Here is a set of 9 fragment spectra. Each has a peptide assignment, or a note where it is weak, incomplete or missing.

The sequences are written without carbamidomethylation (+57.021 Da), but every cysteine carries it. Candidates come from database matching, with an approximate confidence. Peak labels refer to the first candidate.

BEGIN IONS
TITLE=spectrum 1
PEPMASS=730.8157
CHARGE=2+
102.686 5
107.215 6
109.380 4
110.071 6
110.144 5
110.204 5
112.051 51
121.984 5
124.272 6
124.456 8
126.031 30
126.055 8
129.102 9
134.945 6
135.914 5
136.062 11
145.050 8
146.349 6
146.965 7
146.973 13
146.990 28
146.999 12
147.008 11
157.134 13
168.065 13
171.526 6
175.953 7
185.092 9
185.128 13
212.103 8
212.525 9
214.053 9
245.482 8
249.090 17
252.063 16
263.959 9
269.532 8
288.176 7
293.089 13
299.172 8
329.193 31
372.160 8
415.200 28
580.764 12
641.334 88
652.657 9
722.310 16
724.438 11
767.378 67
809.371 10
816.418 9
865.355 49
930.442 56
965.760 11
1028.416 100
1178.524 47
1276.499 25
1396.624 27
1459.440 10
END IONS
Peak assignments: 329.193 is y3 +GPR, 641.334 is y6 +PTN, 865.355 is y8 +GS[+79.9663], 1028.416 is y9 +Y, 1276.499 is y11 +TM[+15.9949], 185.128 is b2 +AL, 767.378 is y8-H3PO4, 930.442 is y9-H3PO4, 1178.524 is y11-H3PO4, 415.200 is b4-H2O, 157.134 is a2, 249.090 is internal TM[+15.9949]
Call: ALTM[+15.9949]YGS[+79.9663]PTNGPR (confidence 0.90)
Theoretical neutral mass: 1459.6167 Da
Order not fixed by the main ion series: A1-L2, T3-M4, G6-S7, P8-N10, G11-R13

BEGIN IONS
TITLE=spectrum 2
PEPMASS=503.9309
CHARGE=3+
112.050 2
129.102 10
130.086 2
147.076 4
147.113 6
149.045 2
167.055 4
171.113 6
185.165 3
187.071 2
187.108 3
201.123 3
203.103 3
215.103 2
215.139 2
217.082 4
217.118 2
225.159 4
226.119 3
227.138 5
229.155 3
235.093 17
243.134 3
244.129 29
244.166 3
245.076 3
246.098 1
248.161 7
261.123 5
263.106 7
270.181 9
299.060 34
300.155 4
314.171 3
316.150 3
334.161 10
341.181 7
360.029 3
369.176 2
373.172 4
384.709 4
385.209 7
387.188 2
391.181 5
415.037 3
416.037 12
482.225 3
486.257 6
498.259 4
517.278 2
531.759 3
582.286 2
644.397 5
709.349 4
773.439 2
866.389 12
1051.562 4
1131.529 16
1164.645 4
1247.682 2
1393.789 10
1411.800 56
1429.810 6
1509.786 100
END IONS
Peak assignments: 147.113 is y1 +K, 248.161 is y2 +T, 644.397 is y6, 773.439 is y7 +E, 369.176 is b6++, 866.389 is b7 +E, 482.225 is b8++ +P, 531.759 is b9++ +V, 129.102 is y1-H2O, 130.086 is y1-NH3, 227.138 is b4-H3PO4++, 384.709 is b7-H3PO4++, 1051.562 is b10-H3PO4, 1131.529 is b10-H2O, 1164.645 is b11-H3PO4, 498.259 is parent-NH3+++, 1509.786 is parent
Call: RRAS[+79.9663]SVEPVSITK (confidence 0.90) or RRASS[+79.9663]VEPVSITK (confidence 0.10)
Theoretical neutral mass: 1508.7712 Da
Protein's organism: Exaiptasia diaphana
Order not fixed by the main ion series: R1-V6, S10-I11

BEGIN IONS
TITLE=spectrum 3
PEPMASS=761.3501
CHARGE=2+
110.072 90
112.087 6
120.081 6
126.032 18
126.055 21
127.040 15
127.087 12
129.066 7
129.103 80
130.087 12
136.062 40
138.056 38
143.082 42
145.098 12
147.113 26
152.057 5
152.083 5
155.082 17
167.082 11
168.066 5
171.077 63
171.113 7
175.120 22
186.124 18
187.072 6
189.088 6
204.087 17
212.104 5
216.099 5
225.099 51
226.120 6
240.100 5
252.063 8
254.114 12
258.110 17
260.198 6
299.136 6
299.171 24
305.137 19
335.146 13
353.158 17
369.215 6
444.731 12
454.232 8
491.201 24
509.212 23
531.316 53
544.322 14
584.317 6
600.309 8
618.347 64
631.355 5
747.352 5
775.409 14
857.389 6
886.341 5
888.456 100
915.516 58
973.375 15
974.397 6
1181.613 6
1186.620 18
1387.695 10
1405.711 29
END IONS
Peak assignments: 147.113 is y1 +K, 260.198 is y2 +L, 531.316 is y5 +PSS, 618.347 is y6 +S, 915.516 is y9 +PTV, 225.099 is b2 +HS, 353.158 is b3 +Q, 129.103 is y1-H2O, 130.087 is y1-NH3, 335.146 is b3-H2O, 509.212 is b5-H3PO4, 886.341 is b8-H2O, 973.375 is b9-H2O, 110.072 is imm(H)
Call: HSQSS[+79.9663]PTVSPSSLK (confidence 0.55) or HSQS[+79.9663]SPTVSPSSLK (confidence 0.45)
Protein's organism: Exaiptasia diaphana

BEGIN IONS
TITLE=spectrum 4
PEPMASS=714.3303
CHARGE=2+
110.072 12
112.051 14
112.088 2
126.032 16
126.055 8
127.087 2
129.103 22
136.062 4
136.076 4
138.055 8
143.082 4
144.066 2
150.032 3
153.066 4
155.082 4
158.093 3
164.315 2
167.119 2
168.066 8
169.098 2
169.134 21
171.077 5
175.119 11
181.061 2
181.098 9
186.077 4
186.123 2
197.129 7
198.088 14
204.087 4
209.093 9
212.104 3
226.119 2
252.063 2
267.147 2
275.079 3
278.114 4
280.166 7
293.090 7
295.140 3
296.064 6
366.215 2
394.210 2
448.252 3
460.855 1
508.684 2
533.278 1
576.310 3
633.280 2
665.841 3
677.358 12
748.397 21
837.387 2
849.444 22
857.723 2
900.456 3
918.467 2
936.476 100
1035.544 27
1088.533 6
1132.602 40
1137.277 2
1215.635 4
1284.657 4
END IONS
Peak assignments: 175.119 is y1 +R, 448.252 is y4 +SVS, 576.310 is y5 +Q, 677.358 is y6 +T, 748.397 is y7 +A, 849.444 is y8 +T, 936.476 is y9 +S, 1035.544 is y10 +V, 1132.602 is y11 +P, 296.064 is b2 +NT[+79.9663], 158.093 is y1-NH3, 918.467 is y9-H2O, 1215.635 is y12-H3PO4, 198.088 is b2-H3PO4, 295.140 is b3-H3PO4, 394.210 is b4-H3PO4, 169.134 is internal PV-CO, 197.129 is internal PV, 112.088 is imm(R-NH3)
Call: NT[+79.9663]PVSTATQSVSR (confidence 0.99)
Theoretical neutral mass: 1426.6453 Da
Protein's organism: Exaiptasia diaphana
Order not fixed by the main ion series: N1-T2, S10-S12

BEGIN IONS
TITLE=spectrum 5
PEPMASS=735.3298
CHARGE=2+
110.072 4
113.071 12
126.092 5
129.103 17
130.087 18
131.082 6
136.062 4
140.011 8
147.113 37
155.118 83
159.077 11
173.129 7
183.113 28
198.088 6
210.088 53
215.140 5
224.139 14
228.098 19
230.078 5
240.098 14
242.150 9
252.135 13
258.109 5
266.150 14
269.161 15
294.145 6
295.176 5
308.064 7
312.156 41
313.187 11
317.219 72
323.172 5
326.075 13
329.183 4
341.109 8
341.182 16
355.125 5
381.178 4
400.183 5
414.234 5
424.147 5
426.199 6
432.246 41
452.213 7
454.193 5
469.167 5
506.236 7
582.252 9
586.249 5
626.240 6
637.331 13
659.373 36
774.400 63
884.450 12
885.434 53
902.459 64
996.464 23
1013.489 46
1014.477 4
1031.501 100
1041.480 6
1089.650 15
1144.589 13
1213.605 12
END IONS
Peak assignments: 147.113 is y1 +K, 317.219 is y3 +GI, 432.246 is y4 +D, 659.373 is y6 +NL, 774.400 is y7 +D, 902.459 is y8 +Q, 1031.501 is y9 +E, 1144.589 is y10 +I, 159.077 is b2 +AS, 326.075 is b3 +S[+79.9663], 129.103 is y1-H2O, 130.087 is y1-NH3, 414.234 is y4-H2O, 884.450 is y8-H2O, 885.434 is y8-NH3, 1013.489 is y9-H2O, 1014.477 is y9-NH3, 1213.605 is y11-H3PO4, 228.098 is b3-H3PO4, 308.064 is b3-H2O, 341.182 is b4-H3PO4, 131.082 is a2, 230.078 is internal DN, 240.098 is internal EQ-H2O, 258.109 is internal EQ, 400.183 is internal NLDG
Call: ASS[+79.9663]IEQDNLDGIK (confidence 0.95) or AS[+79.9663]SIEQDNLDGIK (confidence 0.05)
Theoretical neutral mass: 1468.6447 Da
Order not fixed by the main ion series: A1-S2, N8-L9, G11-I12

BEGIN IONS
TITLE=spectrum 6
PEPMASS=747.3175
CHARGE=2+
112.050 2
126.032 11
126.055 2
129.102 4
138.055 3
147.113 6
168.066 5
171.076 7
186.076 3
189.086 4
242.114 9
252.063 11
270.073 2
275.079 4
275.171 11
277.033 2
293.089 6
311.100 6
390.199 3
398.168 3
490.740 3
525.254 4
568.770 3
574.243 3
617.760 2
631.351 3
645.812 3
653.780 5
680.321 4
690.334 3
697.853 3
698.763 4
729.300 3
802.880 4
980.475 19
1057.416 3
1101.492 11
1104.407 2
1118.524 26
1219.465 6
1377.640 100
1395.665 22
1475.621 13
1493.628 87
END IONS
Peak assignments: 147.113 is y1 +K, 275.171 is y3 +GA, 390.199 is y4 +D, 980.475 is y9, 490.740 is y9++, 574.243 is y10++ +S[+79.9663], 617.760 is y11++ +S, 189.086 is b2 +ST, 1219.465 is b11, 129.102 is y1-H2O, 525.254 is y10-H3PO4++, 568.770 is y11-H3PO4++, 171.076 is b2-H2O, 242.114 is b3-H2O, 1493.628 is parent
Call: STASS[+79.9663]PDHIQDGAK (confidence 0.99)
Theoretical neutral mass: 1492.6195 Da
Protein's organism: Exaiptasia diaphana
Order not fixed by the main ion series: S1-T2, P6-Q10, G12-A13

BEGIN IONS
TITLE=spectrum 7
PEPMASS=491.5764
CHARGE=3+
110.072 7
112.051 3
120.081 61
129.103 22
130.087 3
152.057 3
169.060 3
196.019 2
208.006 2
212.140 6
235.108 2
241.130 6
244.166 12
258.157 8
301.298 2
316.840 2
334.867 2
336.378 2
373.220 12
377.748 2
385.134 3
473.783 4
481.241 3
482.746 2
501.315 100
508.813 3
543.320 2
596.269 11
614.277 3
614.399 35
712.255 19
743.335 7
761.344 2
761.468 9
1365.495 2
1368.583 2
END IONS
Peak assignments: 244.166 is y2 +PK, 501.315 is y4 +TR, 614.399 is y5 +I, 761.468 is y6 +F, 712.255 is b6, 129.103 is y1-H2O, 130.087 is y1-NH3, 212.140 is b2-H3PO4, 614.277 is b6-H3PO4, 761.344 is b7-H3PO4, 258.157 is internal TR, 120.081 is imm(F)
Call: KT[+79.9663]SEADFITRPK (confidence 0.65) or KTS[+79.9663]EADFITRPK (confidence 0.25)

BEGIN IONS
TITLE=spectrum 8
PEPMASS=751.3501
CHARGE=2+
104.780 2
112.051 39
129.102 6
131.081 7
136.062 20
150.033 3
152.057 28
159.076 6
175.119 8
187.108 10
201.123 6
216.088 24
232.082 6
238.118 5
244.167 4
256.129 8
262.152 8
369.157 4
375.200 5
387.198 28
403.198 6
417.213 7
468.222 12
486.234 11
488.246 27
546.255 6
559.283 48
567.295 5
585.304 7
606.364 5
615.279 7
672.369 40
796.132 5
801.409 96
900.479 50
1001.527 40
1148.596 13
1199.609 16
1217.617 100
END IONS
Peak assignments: 175.119 is y1 +R, 387.198 is y3 +PD, 488.246 is y4 +T, 559.283 is y5 +A, 672.369 is y6 +I, 801.409 is y7 +E, 900.479 is y8 +V, 1001.527 is y9 +T, 1148.596 is y10 +F, 187.108 is b2 +VS, 1217.617 is y11-H3PO4, 256.129 is b3-H3PO4, 403.198 is b4-H3PO4, 201.123 is internal TV
Call: VSS[+79.9663]FTVEIATPDR (confidence 0.95)
Theoretical neutral mass: 1500.6861 Da
Order not fixed by the main ion series: V1-S2, P11-D12

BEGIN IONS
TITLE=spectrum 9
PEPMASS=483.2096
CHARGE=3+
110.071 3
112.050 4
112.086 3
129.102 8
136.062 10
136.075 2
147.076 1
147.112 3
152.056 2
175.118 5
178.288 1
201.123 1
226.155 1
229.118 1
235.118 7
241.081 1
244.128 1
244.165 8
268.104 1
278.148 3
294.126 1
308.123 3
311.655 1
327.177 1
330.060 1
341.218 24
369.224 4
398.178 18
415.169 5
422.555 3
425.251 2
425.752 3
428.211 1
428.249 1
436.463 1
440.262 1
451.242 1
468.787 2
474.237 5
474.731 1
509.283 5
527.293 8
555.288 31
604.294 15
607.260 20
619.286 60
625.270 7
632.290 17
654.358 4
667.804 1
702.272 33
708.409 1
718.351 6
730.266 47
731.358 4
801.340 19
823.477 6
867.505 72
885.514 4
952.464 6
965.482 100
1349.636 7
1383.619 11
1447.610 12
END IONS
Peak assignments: 175.118 is y1 +R, 619.286 is y5, 718.351 is y6 +V, 428.211 is y7++ +H, 952.464 is y8 +P, 730.266 is b6, 415.169 is b7++ +V, 555.288 is y5-CH4SO, 654.358 is y6-CH4SO, 398.178 is b4-H3PO4, 632.290 is b6-H3PO4, 731.358 is b7-H3PO4, 702.272 is a6, 1447.610 is parent, 110.071 is imm(H), 112.086 is imm(R-NH3)
Call: DRGS[+79.9663]PHVPEM[+15.9949]AR (confidence 0.90)
Theoretical neutral mass: 1446.6075 Da
Protein's organism: Exaiptasia diaphana
Order not fixed by the main ion series: D1-S4, P8-A11

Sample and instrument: The sample material stems from Exaiptasia diaphana. Protease for the digest: trypsin. The software merged each recognised isotope cluster into one peak at charge 1.